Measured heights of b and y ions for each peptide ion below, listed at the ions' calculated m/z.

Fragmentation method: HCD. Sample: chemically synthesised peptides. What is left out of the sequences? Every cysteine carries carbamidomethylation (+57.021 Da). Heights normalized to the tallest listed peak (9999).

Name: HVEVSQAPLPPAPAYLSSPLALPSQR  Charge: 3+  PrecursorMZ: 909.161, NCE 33
x:175.119 y:1006 annotation:y1
x:237.135 y:1608 annotation:b2
x:303.178 y:234 annotation:y2
x:336.195 y:50 annotation:y6^2
x:340.672 y:161 annotation:b6^2
x:366.177 y:1273 annotation:b3
x:376.190 y:1061 annotation:b7^2
x:390.210 y:315 annotation:y3
x:424.717 y:1075 annotation:b8^2
x:441.264 y:936 annotation:y8^2
x:465.246 y:2157 annotation:b4
x:481.259 y:599 annotation:b9^2
x:484.780 y:166 annotation:y9^2
x:487.262 y:9999 annotation:y4
x:529.785 y:1523 annotation:b10^2
x:552.278 y:793 annotation:b5
x:578.311 y:411 annotation:b11^2
x:600.346 y:2685 annotation:y5
x:613.830 y:356 annotation:b12^2
x:666.370 y:130 annotation:y12^2
x:671.383 y:2215 annotation:y6
x:680.336 y:2198 annotation:b6
x:697.875 y:349 annotation:b14^2
x:750.414 y:382 annotation:y14^2
x:751.373 y:8442 annotation:b7
x:779.407 y:892 annotation:b15^2
x:784.468 y:854 annotation:y7
x:834.459 y:294 annotation:y16^2
x:848.426 y:1269 annotation:b8
x:881.520 y:9247 annotation:y8
x:882.986 y:7480 annotation:y17^2
x:961.510 y:9979 annotation:b9
x:968.552 y:3259 annotation:y9
x:1055.584 y:5668 annotation:y10
x:1058.563 y:463 annotation:b10
x:1087.602 y:96 annotation:y21^2
x:1155.616 y:109 annotation:b11
x:1168.668 y:1750 annotation:y11
x:1226.653 y:2629 annotation:b12
x:1331.732 y:990 annotation:y12
x:1394.743 y:485 annotation:b14
x:1402.769 y:320 annotation:y13
x:1499.822 y:2137 annotation:y14
x:1557.806 y:208 annotation:b15
x:1570.859 y:359 annotation:y15
x:1667.911 y:635 annotation:y16
x:1670.890 y:87 annotation:b16
x:1764.964 y:256 annotation:y17
x:1844.954 y:99 annotation:b18

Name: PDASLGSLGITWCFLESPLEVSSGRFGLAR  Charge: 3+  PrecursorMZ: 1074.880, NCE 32
x:175.119 y:2981 annotation:y1
x:213.087 y:9999 annotation:b2
x:284.124 y:8778 annotation:b3
x:371.156 y:5693 annotation:b4
x:416.262 y:409 annotation:y4
x:475.762 y:636 annotation:y9^2
x:484.240 y:1858 annotation:b5
x:525.296 y:792 annotation:y10^2
x:541.262 y:792 annotation:b6
x:563.330 y:830 annotation:y5
x:628.294 y:1250 annotation:b7
x:694.886 y:1804 annotation:y13^2
x:738.402 y:3266 annotation:y14^2
x:741.378 y:748 annotation:b8
x:798.399 y:1229 annotation:b9
x:802.923 y:1039 annotation:y15^2
x:859.465 y:1429 annotation:y16^2
x:911.483 y:699 annotation:b10
x:932.999 y:1622 annotation:y17^2
x:1012.531 y:469 annotation:b11
x:1013.015 y:2137 annotation:y18^2
x:1049.585 y:865 annotation:y10
x:1106.054 y:2342 annotation:y19^2
x:1156.578 y:5766 annotation:y20^2
x:1213.120 y:1042 annotation:y21^2
x:1241.631 y:7255 annotation:y22^2
x:1298.173 y:1988 annotation:y23^2
x:1341.689 y:1333 annotation:y24^2
x:1370.200 y:4863 annotation:y25^2
x:1388.765 y:470 annotation:y13
x:1426.742 y:1128 annotation:y26^2
x:1470.258 y:1101 annotation:y27^2
x:1475.797 y:822 annotation:y14

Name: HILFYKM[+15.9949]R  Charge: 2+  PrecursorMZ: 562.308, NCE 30
x:175.119 y:1137 annotation:y1
x:251.150 y:9574 annotation:b2
x:322.154 y:270 annotation:y2
x:364.234 y:1301 annotation:b3
x:380.694 y:390 annotation:y5^2
x:437.236 y:375 annotation:y6^2
x:493.778 y:773 annotation:y7^2
x:511.303 y:390 annotation:b4
x:613.313 y:897 annotation:y4
x:674.366 y:245 annotation:b5
x:760.381 y:2566 annotation:y5
x:873.465 y:9999 annotation:y6
x:986.549 y:1442 annotation:y7

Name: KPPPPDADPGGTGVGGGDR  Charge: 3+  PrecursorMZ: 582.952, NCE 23
x:175.119 y:345 annotation:y1
x:226.155 y:1717 annotation:b2
x:280.643 y:416 annotation:y6^2
x:309.154 y:328 annotation:y7^2
x:323.208 y:255 annotation:b3
x:347.167 y:273 annotation:y3
x:359.678 y:688 annotation:y8^2
x:388.188 y:425 annotation:y9^2
x:404.189 y:1432 annotation:y4
x:409.706 y:870 annotation:b8^2
x:458.232 y:494 annotation:b9^2
x:461.210 y:9999 annotation:y5
x:465.225 y:9296 annotation:y11^2
x:486.743 y:486 annotation:b10^2
x:515.254 y:721 annotation:b11^2
x:522.739 y:333 annotation:y12^2
x:560.279 y:1986 annotation:y6
x:565.777 y:2413 annotation:b12^2
x:594.288 y:2536 annotation:b13^2
x:617.300 y:4504 annotation:y7
x:632.340 y:286 annotation:b6
x:643.822 y:2337 annotation:b14^2
x:664.297 y:126 annotation:y15^2
x:672.333 y:514 annotation:b15^2
x:703.377 y:453 annotation:b7
x:712.824 y:121 annotation:y16^2
x:718.348 y:884 annotation:y8
x:761.350 y:1556 annotation:y17^2
x:775.369 y:1074 annotation:y9
x:818.404 y:6367 annotation:b8
x:832.391 y:904 annotation:y10
x:929.444 y:998 annotation:y11
x:972.479 y:545 annotation:b10
x:1029.500 y:723 annotation:b11
x:1130.548 y:279 annotation:b12
x:1187.569 y:741 annotation:b13

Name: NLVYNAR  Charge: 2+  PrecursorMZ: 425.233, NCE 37
x:175.119 y:3105 annotation:y1
x:228.134 y:1944 annotation:b2
x:246.156 y:1074 annotation:y2
x:327.203 y:648 annotation:b3
x:360.199 y:2080 annotation:y3
x:523.262 y:9999 annotation:y4
x:604.309 y:133 annotation:b5
x:622.331 y:8881 annotation:y5
x:735.415 y:366 annotation:y6

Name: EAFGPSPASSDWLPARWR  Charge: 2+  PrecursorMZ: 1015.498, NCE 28
x:175.119 y:2780 annotation:y1
x:685.389 y:810 annotation:y5
x:721.370 y:648 annotation:y12^2
x:813.413 y:652 annotation:y14^2
x:841.924 y:1623 annotation:y15^2
x:915.458 y:552 annotation:y16^2
x:950.976 y:3877 annotation:y17^2
x:984.553 y:9999 annotation:y7
x:1046.443 y:3520 annotation:b11

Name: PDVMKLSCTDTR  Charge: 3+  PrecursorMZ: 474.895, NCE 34
x:175.119 y:6259 annotation:y1
x:213.087 y:4738 annotation:b2
x:276.167 y:9999 annotation:y2
x:286.149 y:842 annotation:b5^2
x:312.155 y:2658 annotation:b3
x:391.194 y:720 annotation:y3
x:490.745 y:2014 annotation:y8^2
x:492.241 y:2519 annotation:y4
x:556.265 y:1737 annotation:y9^2
x:571.291 y:1745 annotation:b5
x:605.800 y:2103 annotation:y10^2
x:652.272 y:1589 annotation:y5
x:663.313 y:3906 annotation:y11^2
x:739.304 y:5502 annotation:y6
x:852.388 y:4807 annotation:y7
x:980.483 y:1421 annotation:y8

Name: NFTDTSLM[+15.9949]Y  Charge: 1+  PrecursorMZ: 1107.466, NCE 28
x:262.119 y:4362 annotation:b2
x:329.117 y:9999 annotation:y2
x:363.166 y:2064 annotation:b3
x:442.201 y:3501 annotation:y3
x:478.193 y:2915 annotation:b4
x:529.233 y:1640 annotation:y4
x:579.241 y:3401 annotation:b5
x:666.273 y:2578 annotation:b6
x:745.307 y:574 annotation:y6
x:779.357 y:2961 annotation:b7
x:846.355 y:947 annotation:y7
x:926.392 y:1804 annotation:b8
x:993.423 y:433 annotation:y8

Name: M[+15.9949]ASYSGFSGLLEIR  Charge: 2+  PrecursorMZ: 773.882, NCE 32
x:175.119 y:1133 annotation:y1
x:219.080 y:8422 annotation:b2
x:288.203 y:2522 annotation:y2
x:306.112 y:2129 annotation:b3
x:417.246 y:1100 annotation:y3
x:469.175 y:215 annotation:b4
x:530.330 y:1061 annotation:y4
x:556.207 y:239 annotation:b5
x:621.330 y:46 annotation:y11^2
x:643.414 y:446 annotation:y5
x:700.435 y:2259 annotation:y6
x:787.467 y:4616 annotation:y7
x:934.536 y:2048 annotation:y8
x:991.557 y:6860 annotation:y9
x:1078.589 y:9999 annotation:y10
x:1241.652 y:5825 annotation:y11
x:1328.684 y:5522 annotation:y12
x:1399.722 y:979 annotation:y13

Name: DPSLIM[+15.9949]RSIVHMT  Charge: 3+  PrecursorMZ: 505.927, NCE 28
x:120.066 y:1340 annotation:y1
x:213.087 y:3193 annotation:b2
x:251.106 y:1692 annotation:y2
x:300.119 y:1420 annotation:b3
x:388.165 y:1457 annotation:y3
x:413.203 y:259 annotation:b4
x:422.229 y:674 annotation:y7^2
x:487.233 y:1148 annotation:y4
x:495.747 y:2783 annotation:y8^2
x:515.273 y:171 annotation:b9^2
x:526.287 y:256 annotation:b5
x:552.289 y:6196 annotation:y9^2
x:564.808 y:506 annotation:b10^2
x:600.317 y:551 annotation:y5
x:608.831 y:3325 annotation:y10^2
x:633.337 y:1247 annotation:b11^2
x:652.347 y:9999 annotation:y11^2
x:687.349 y:271 annotation:y6
x:700.873 y:707 annotation:y12^2
x:1029.540 y:152 annotation:b9
x:1128.608 y:401 annotation:b10

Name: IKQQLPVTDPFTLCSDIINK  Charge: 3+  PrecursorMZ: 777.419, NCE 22
x:147.113 y:1435 annotation:y1
x:242.186 y:905 annotation:b2
x:261.156 y:4362 annotation:y2
x:354.724 y:446 annotation:b6^2
x:370.245 y:529 annotation:b3
x:374.240 y:2846 annotation:y3
x:404.258 y:380 annotation:b7^2
x:425.210 y:1193 annotation:y7^2
x:454.782 y:472 annotation:b8^2
x:481.752 y:1880 annotation:y8^2
x:487.324 y:889 annotation:y4
x:498.303 y:3571 annotation:b4
x:512.295 y:2130 annotation:b9^2
x:532.276 y:1932 annotation:y9^2
x:560.822 y:1069 annotation:b10^2
x:602.351 y:1291 annotation:y5
x:605.810 y:218 annotation:y10^2
x:611.388 y:7260 annotation:b5
x:634.356 y:1535 annotation:b11^2
x:654.337 y:9999 annotation:y11^2
x:684.880 y:2744 annotation:b12^2
x:689.383 y:4140 annotation:y6
x:708.440 y:166 annotation:b6
x:711.850 y:1661 annotation:y12^2
x:741.422 y:2126 annotation:b13^2
x:762.374 y:933 annotation:y13^2
x:807.509 y:1484 annotation:b7
x:821.437 y:598 annotation:b14^2
x:849.413 y:8564 annotation:y7
x:860.435 y:4523 annotation:y15^2
x:864.953 y:220 annotation:b15^2
x:908.556 y:1141 annotation:b8
x:916.977 y:391 annotation:y16^2
x:922.467 y:586 annotation:b16^2
x:962.498 y:4082 annotation:y8
x:979.009 y:707 annotation:b17^2
x:1023.583 y:4599 annotation:b9
x:1035.551 y:397 annotation:b18^2
x:1063.545 y:3491 annotation:y9
x:1092.572 y:236 annotation:b19^2
x:1210.614 y:792 annotation:y10
x:1267.704 y:873 annotation:b11
x:1307.666 y:1252 annotation:y11
x:1368.752 y:304 annotation:b12
x:1422.693 y:278 annotation:y12